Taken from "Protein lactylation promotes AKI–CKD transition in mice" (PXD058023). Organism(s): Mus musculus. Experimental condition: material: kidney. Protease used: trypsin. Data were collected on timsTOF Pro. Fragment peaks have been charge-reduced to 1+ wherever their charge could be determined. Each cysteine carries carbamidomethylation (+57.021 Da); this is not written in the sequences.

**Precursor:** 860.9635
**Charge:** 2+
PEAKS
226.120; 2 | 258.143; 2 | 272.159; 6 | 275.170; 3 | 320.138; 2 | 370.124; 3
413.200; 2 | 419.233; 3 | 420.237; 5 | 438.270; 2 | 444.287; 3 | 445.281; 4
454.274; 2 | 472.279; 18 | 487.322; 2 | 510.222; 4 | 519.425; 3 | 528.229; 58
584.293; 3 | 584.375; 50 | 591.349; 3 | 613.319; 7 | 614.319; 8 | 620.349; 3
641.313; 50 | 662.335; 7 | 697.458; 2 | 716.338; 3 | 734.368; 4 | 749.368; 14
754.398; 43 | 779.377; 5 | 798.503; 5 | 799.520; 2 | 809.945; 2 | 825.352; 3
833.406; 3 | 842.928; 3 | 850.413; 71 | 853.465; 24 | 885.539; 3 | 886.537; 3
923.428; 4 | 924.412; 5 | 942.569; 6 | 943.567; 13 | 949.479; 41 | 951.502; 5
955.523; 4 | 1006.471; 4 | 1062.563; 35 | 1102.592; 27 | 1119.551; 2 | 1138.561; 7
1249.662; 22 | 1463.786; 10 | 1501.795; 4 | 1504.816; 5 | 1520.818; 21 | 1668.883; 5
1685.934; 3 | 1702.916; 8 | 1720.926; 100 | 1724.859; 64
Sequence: SIGK[+86.0368]FCGSTLPQVIK
Assignment confidence: probable
Calculated mass: 1719.9229 Da
Bonds covered: 10 of 14
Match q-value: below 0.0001
Source protein: Cubilin (Cubn, Q9JLB4)
Stretches of unproven order: S1-I2, Q12-K15
Assigned peaks: 487.322: y4+, 584.375: y5+, 697.458: y6+, 798.503: y7+, 885.539: y8+, 942.569: y9+, 1102.592: y10+, 1249.662: y11+, 1463.786: y12+, 1520.818: y13+, 258.143: b3+, 472.279: b4+, 779.377: b6+, 923.428: b8+, 454.274: b4-H2O+, 1006.471: b9-H2O+, 1119.551: b10-H2O+, 1720.926: prec+, 438.270: int LPQV